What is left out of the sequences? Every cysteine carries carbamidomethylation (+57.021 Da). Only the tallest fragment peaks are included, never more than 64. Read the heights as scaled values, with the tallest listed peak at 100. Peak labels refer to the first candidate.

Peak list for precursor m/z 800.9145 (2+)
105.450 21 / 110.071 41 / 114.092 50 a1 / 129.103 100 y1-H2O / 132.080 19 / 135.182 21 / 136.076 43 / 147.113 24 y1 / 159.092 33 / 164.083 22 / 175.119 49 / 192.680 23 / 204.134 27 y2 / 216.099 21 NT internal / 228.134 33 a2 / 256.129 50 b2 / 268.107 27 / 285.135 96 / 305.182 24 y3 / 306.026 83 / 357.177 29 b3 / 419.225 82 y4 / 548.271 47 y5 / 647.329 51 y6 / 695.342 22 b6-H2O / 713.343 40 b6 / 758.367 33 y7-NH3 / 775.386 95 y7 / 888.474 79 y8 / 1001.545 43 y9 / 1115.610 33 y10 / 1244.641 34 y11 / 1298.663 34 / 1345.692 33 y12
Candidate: [Acetyl]-VNTENLLQVENTGK 75%

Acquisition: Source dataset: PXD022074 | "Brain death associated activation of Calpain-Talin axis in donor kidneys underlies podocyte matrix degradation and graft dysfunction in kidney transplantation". Derived from Homo sapiens. Experimental condition: run type: fraction series; material: kidney cortex biopsy, pooled; fraction: gel slice 17. Digest: trypsin. The peptides were measured on Q Exactive HF.